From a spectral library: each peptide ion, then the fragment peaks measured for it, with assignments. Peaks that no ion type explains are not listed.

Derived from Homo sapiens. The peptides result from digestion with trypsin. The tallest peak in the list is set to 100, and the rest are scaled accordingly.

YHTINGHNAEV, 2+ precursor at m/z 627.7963
102.055	13	E immonium
110.072	41	H immonium
136.076	19	Y immonium
229.118	11	y2-H2O
273.135	19	a2
301.129	100	b2
402.176	11	b3
460.213	24	b8-H2O++
469.218	20	b8++
469.717	22	b8++ isotope
495.731	12	b9-H2O++
546.262	9	y10++
569.261	13	y5
954.478	15	y9
Confidence: very strong

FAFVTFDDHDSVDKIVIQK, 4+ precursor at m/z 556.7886
191.118	100	a2
219.113	67	b2
257.162	13	y2-H2O
258.144	24	y2-NH3
275.171	21	y2
366.180	9	b3
388.255	19	y3
487.323	17	y4
600.412	11	y5
641.367	9	y11++
756.388	10	y13++
756.889	11	y13++ isotope
829.925	11	y14++
843.526	7	y7
880.446	27	y15++
Confidence: very strong